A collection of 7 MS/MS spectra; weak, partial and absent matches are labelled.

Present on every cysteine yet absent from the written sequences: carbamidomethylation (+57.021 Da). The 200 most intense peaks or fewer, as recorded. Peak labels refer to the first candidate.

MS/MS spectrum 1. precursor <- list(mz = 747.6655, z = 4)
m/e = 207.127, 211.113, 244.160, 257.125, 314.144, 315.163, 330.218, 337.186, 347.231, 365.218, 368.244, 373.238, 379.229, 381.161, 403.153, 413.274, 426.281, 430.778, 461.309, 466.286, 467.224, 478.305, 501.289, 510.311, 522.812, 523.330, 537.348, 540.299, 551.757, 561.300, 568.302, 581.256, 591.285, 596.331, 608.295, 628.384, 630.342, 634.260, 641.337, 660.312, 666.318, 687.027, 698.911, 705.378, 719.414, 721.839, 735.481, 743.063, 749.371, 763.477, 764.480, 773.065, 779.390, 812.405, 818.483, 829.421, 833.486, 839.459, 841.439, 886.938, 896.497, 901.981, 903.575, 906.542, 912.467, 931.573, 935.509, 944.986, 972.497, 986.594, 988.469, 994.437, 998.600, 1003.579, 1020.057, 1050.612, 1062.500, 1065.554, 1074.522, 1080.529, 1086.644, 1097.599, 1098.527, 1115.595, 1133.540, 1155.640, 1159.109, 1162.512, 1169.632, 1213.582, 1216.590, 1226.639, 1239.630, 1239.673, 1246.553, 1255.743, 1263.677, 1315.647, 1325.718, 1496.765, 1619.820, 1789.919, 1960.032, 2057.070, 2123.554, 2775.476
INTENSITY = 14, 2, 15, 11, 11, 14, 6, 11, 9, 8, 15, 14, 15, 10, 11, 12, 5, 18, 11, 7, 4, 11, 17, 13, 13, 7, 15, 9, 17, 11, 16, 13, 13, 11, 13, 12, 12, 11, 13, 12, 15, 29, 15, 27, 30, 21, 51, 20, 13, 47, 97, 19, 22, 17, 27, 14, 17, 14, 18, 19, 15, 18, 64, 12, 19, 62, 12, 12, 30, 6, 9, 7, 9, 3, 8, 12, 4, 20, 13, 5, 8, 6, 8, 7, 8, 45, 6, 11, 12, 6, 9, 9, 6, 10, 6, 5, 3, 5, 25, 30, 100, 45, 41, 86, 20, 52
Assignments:
- 347.23: y3 +LSK
- 841.44: y7
- 1619.82: y14
- 1789.92: y16 +GI
- 944.99: y17^2 +V
- 630.34: y17^3
- 1960.03: y18 +A
- 2057.07: y19 +P
- 1169.63: y22^2 +LPA
- 2775.48: y26
- 763.48: b7
- 430.78: b8^2 +P
- 931.57: b9 +A
- 466.29: b9^2
- 1255.74: b13
- 628.38: b13^2
- 1080.53: y9-NH3
- 886.94: y16-NH3^2
- 1020.06: y19-H2O^2
- 373.24: b7-H2O^2
- 903.58: a9
- 337.19: PAPA internal
Peptide call: LVSRPPLPAPAVGIGTVHQQQHEDILSK, probability 0.90
Monoisotopic mass: 2986.6352 Da | Bond coverage: 12 of 27 | Protein: 2-oxoadipate dehydrogenase complex component E1 (Dhtkd1, A2ATU0) | Stretches of unproven order: L1-V2, S3-P6, G15-Q21, H22-I25, L26-K28

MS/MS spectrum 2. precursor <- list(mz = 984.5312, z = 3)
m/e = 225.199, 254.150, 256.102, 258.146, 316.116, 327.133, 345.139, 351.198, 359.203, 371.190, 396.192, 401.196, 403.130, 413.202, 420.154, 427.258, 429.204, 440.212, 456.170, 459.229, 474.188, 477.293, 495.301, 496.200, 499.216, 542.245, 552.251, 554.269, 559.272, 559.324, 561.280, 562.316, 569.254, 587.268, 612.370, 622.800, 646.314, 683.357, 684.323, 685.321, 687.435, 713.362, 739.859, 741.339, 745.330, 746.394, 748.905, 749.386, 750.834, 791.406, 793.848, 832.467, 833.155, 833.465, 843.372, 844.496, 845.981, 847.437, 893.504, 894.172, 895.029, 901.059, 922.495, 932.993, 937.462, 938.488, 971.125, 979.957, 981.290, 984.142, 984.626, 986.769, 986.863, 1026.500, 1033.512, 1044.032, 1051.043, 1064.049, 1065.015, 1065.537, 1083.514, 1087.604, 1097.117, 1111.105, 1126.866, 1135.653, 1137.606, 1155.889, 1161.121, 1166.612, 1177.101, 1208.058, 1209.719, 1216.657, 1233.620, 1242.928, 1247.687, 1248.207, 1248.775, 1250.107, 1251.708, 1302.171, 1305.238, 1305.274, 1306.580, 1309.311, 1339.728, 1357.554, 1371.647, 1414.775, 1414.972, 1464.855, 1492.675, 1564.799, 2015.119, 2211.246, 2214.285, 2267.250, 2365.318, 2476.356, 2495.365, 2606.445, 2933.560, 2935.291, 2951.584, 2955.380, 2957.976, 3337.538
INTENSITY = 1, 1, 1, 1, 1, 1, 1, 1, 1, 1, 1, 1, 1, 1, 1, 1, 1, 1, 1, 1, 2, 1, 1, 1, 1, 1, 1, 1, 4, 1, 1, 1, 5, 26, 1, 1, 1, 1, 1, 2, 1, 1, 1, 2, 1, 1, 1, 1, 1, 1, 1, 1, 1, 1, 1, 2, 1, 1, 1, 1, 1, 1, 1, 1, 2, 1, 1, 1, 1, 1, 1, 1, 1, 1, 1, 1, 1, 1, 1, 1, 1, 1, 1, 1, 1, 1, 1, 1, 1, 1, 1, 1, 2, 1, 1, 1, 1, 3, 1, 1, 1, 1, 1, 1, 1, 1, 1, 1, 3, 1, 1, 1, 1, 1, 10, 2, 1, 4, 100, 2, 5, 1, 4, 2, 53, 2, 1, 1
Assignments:
- 1209.72: y11
- 844.50: y17^2
- 895.03: y18^2 +T
- 2015.12: y20 +PE
- 2211.25: y22 +PV
- 2365.32: y24 +PG
- 1247.69: y25^2 +E
- 1339.73: y27^2 +AL
- 893.50: y27^3
- 345.14: b4
- 587.27: b6 +LE
- 684.32: b7 +P
- 741.34: b8 +G
- 937.46: b10 +PV
- 258.15: y2-H2O
- 1097.12: y22-H2O^2
- 2476.36: y25-H2O
- 327.13: b4-H2O
- 440.21: b5-H2O
- 569.25: b6-H2O
- 559.27: a6
- 2951.58: precursor
- 254.15: GPV internal
Peptide call: GESALEPGPVPETPAGGPVHAVTVVTLLEK, probability 0.60

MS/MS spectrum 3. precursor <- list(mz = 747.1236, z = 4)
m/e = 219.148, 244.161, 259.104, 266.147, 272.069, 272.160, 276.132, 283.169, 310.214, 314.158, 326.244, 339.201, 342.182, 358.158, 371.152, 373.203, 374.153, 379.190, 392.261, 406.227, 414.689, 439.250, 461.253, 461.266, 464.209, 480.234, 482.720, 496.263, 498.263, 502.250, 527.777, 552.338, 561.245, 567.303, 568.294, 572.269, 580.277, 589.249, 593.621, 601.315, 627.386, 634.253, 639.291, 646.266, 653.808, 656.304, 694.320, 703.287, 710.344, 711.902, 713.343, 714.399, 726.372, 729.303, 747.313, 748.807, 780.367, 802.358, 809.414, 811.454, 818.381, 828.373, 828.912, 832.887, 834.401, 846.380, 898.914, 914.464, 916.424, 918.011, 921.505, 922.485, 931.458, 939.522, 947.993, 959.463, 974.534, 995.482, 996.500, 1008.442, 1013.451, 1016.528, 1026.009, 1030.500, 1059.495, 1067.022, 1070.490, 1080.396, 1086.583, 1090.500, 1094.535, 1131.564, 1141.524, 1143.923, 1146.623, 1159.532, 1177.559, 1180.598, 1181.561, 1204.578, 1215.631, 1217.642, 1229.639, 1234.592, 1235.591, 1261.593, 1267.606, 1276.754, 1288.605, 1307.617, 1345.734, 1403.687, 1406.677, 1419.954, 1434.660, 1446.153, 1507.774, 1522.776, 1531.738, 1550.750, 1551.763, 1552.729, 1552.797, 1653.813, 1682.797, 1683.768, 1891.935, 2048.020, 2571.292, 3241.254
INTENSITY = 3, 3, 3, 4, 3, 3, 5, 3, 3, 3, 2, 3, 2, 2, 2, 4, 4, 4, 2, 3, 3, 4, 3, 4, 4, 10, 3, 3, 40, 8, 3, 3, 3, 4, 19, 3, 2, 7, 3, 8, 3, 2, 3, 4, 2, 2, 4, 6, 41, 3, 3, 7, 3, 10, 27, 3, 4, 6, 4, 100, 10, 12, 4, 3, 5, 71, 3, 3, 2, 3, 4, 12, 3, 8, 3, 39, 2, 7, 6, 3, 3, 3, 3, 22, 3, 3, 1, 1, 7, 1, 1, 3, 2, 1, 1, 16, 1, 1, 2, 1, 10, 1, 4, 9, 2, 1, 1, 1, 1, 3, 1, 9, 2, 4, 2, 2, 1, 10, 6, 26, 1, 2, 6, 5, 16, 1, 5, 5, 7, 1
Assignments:
- 498.26: y4
- 710.34: y6 +PD
- 809.41: y7 +V
- 995.48: y9 +GE
- 1094.54: y10 +V
- 1229.64: y22^2
- 2571.29: y23 +L
- 1403.69: b13
- 1550.75: b14 +F
- 593.62: b16^3 +MP
- 1891.94: b17 +I
- 2048.02: b19 +VG
- 726.37: b20^3 +E
- 832.89: b15-NH3^2
- 1551.76: b14 iso1
Peptide call: DDPSLHLRPSDLGFMPIVGEVPDPEPR, probability 0.90
Monoisotopic mass: 2984.4702 Da | Bond coverage: 11 of 26 | Protein: Radial spoke head protein 6 homolog A (Rsph6a, Q8CDR2) | Stretches of unproven order: D1-S4, H6-G13, M15-P16, P22-D23, P24-R27

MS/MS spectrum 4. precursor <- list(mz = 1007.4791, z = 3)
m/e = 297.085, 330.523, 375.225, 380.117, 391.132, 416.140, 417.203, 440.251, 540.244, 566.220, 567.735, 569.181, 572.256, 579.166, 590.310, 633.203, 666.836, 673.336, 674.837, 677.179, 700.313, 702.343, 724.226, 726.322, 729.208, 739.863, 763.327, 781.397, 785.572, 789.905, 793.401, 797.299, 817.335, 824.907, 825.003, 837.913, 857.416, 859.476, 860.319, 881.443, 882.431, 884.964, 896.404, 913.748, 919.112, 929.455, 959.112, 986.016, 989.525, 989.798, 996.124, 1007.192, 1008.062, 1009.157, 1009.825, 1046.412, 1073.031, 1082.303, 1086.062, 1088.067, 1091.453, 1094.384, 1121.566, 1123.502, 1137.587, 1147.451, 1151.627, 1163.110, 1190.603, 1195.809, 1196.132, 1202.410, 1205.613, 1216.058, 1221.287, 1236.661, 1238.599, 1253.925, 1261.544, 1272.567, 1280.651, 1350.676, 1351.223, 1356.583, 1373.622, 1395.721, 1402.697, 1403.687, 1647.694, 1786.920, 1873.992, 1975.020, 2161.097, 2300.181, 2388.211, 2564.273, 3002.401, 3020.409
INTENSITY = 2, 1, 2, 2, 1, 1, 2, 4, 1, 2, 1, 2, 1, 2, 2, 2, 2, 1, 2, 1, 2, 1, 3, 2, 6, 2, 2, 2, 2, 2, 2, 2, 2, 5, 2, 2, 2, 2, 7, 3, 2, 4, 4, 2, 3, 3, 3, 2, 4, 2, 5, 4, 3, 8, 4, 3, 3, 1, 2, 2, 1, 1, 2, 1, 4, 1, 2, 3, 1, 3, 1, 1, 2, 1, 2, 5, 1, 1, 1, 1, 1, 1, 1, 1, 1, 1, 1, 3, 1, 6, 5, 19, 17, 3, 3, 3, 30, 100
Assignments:
- 590.31: y5
- 859.48: y8 +IGV
- 1873.99: y17
- 1975.02: y18 +T
- 2161.10: y19 +W
- 1137.59: y20^2 +L
- 2388.21: y21 +N
- 1280.65: y23^2 +GD
- 1402.70: y25^2 +DE
- 633.20: b6
- 860.32: b8 +NL
- 1046.41: b9 +W
- 1147.45: b10 +T
- 1373.62: b12 +LL
- 1216.06: b22^2
- 666.84: y12-NH3^2
- 1356.58: b12-NH3
- 3020.41: precursor
Peptide call: ESDEGDNLWTLLSNPDTHHIGVCALAR, probability 0.90
Monoisotopic mass: 3019.4094 Da | Bond coverage: 10 of 26 | Protein: Maestro heat-like repeat-containing protein family member 2B (Mroh2b, Q7M6Y6) | Stretches of unproven order: E1-S2, D3-E4, G5-D6, S13-H19, I20-V22, C23-R27

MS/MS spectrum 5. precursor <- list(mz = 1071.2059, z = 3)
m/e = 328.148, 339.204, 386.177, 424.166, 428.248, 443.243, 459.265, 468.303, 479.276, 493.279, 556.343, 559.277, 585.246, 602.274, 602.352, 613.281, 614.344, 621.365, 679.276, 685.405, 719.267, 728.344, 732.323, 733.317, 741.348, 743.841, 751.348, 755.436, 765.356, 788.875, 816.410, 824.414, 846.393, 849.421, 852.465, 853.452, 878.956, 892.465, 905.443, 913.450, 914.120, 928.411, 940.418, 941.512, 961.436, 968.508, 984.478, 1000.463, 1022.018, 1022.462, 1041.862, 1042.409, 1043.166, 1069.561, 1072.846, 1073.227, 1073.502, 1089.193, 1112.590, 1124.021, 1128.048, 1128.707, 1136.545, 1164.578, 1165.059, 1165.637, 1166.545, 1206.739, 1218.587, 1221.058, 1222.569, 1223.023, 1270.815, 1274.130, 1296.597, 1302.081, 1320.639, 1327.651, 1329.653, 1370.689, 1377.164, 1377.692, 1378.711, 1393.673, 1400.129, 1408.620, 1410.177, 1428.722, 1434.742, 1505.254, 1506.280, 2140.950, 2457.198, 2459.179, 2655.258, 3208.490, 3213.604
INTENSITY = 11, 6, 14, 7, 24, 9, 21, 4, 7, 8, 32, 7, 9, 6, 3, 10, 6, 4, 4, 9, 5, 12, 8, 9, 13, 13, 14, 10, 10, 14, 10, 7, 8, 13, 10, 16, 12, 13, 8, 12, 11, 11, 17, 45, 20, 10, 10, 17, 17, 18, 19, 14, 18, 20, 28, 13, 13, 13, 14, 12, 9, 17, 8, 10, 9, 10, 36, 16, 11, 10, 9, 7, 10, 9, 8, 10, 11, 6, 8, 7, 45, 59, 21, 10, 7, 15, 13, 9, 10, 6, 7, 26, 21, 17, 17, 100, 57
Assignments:
- 428.25: y4
- 556.34: y5 +K
- 755.44: y7 +AQ
- 941.51: y9 +GE
- 1069.56: y10 +Q
- 1428.72: y13 +EET
- 1377.16: y24^2
- 459.27: b4
- 892.47: b15^2
- 1164.58: b20^2
- 2457.20: b21 +E
- 1505.25: b26^2
Peptide call: TLMIPGPQLKPWEEYEETQGEAQKPQLA, probability 0.90
Monoisotopic mass: 3210.5907 Da | Bond coverage: 9 of 27 | Protein: Large ribosomal subunit protein mL45 (Mrpl45, Q9D0Q7) | Stretches of unproven order: T1-I4, P5-Y15, E16-T18, A22-Q23, P25-Q26, L27-A28

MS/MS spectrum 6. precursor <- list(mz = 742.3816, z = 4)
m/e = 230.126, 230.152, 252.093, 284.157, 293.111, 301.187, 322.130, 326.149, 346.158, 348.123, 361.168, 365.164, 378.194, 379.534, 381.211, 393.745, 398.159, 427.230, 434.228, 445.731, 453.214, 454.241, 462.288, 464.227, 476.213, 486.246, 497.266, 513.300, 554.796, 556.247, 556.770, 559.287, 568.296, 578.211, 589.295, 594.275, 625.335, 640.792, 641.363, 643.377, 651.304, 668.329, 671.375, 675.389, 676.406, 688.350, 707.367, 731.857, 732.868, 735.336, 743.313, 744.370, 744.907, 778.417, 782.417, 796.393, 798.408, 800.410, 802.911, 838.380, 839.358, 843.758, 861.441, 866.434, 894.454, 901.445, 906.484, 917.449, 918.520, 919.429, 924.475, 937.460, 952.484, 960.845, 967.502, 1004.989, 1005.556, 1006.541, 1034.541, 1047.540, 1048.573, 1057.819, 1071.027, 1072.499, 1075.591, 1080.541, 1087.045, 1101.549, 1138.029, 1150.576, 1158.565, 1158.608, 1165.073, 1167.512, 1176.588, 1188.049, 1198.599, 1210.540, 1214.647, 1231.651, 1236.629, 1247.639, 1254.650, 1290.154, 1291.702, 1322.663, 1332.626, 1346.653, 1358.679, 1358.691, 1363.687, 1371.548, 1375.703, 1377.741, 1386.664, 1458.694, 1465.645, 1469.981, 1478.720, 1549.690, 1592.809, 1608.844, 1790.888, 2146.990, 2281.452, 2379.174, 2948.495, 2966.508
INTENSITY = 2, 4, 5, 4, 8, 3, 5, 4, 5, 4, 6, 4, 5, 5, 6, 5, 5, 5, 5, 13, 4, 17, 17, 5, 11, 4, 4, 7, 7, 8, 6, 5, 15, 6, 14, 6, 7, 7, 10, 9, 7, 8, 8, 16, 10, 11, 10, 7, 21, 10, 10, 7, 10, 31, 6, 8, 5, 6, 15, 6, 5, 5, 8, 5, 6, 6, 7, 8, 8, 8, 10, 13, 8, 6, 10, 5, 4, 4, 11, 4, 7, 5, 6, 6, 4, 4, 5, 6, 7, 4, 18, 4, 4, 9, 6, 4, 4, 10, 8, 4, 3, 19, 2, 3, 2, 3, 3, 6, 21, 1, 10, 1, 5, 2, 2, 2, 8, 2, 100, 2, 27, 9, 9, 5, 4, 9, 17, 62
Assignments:
- 462.29: y4
- 675.39: y6 +VN
- 918.52: y8 +DK
- 1176.59: y10 +EE
- 1247.64: y11 +A
- 1375.70: y12 +Q
- 688.35: y12^2
- 744.91: y13^2 +L
- 641.36: b6
- 778.42: b7 +H
- 906.48: b8 +Q
- 1034.54: b9 +Q
- 568.30: b10^2 +T
- 1363.69: b12 +LD
- 1478.72: b13 +D
- 796.39: b14^2 +L
- 1790.89: b16 +QA
- 230.15: y2-H2O
- 393.75: y7-NH3^2
- 1158.61: y10-H2O
- 1358.68: y12-NH3
- 2379.17: y21-H2O
- 559.29: b10-H2O^2
- 1231.65: b11-NH3
- 1346.65: b12-NH3
- 2146.99: b19-NH3
- 1138.03: b20-NH3^2
- 1006.54: a9
- 2966.51: precursor
Peptide call: KALQEAHQQTLDDLQAEEDKVNTLTK, probability 0.90
Monoisotopic mass: 2965.4993 Da | Bond coverage: 13 of 25 | Stretches of unproven order: K1-A6, L11-D12, D19-K20, V21-N22, T23-K26

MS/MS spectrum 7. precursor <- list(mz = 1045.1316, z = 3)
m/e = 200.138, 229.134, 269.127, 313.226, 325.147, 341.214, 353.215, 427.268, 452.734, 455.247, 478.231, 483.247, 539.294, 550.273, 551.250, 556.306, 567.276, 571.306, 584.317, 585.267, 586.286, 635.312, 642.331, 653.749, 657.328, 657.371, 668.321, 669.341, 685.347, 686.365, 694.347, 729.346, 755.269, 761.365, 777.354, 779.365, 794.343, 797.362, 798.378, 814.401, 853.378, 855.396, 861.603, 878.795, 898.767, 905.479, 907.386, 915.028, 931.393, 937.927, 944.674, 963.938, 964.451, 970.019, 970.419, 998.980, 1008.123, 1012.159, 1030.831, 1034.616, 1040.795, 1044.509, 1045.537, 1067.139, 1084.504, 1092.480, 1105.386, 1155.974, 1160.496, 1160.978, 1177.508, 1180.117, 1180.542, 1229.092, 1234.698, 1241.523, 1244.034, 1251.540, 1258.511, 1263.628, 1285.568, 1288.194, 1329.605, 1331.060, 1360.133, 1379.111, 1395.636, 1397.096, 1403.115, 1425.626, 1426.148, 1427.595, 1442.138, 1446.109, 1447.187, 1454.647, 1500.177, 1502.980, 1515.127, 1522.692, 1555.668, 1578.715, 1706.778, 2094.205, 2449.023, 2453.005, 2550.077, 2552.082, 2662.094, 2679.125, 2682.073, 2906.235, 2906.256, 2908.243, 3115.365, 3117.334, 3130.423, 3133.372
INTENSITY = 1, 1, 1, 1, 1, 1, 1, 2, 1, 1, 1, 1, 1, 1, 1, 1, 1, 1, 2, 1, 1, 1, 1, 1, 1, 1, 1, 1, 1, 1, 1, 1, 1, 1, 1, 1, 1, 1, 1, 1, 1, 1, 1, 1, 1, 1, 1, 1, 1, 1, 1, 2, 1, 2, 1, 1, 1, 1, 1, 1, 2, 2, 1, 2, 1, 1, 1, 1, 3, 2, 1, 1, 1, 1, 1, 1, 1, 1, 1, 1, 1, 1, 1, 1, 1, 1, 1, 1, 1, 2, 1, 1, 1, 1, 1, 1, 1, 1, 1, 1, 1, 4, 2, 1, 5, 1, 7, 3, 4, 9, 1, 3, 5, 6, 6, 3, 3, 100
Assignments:
- 635.31: y6
- 1285.57: y11
- 761.37: y13^2 +HV
- 1578.72: y14 +G
- 1706.78: y15 +Q
- 963.94: y17^2 +GY
- 1160.50: y20^2 +DDY
- 2449.02: y21 +E
- 2550.08: y22 +T
- 2679.13: y23 +E
- 2906.24: y26 +GGL
- 685.35: b7
- 814.40: b8 +E
- 1427.60: b13
- 1555.67: b14 +Q
- 2662.09: y23-NH3
- 1331.06: y23-H2O^2
- 325.15: b4-NH3
- 567.28: b6-NH3
- 668.32: b7-NH3
- 797.36: b8-NH3
- 1241.52: b22-NH3^2
- 200.14: a2
- 3133.37: precursor
Peptide call: NLGGLETEDDYGYQGHVQTCNFSAQMAK, probability 0.90
Monoisotopic mass: 3132.3553 Da | Bond coverage: 11 of 27 | Protein: Cathepsin F (Ctsf, Q9R013) | Stretches of unproven order: N1-L2, G3-L5, D9-Y11, G12-Y13, H16-V17, Q18-F22, S23-K28

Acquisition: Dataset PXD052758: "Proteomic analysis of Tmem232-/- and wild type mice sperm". Source species: Mus musculus. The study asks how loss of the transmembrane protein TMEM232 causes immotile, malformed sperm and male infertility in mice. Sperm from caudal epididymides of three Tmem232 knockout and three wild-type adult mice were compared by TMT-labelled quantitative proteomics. Sperm lysed in 8 M urea with protease inhibitors, sonicated, BCA-quantified, trypsin-digested, TMT-labelled; UPLC coupled to timsTOF Pro; MaxQuant search against UniProt mouse. For digestion, trypsin was used. Note that the instrument was timsTOF Pro. Note that fragments of known charge are reported as if singly charged.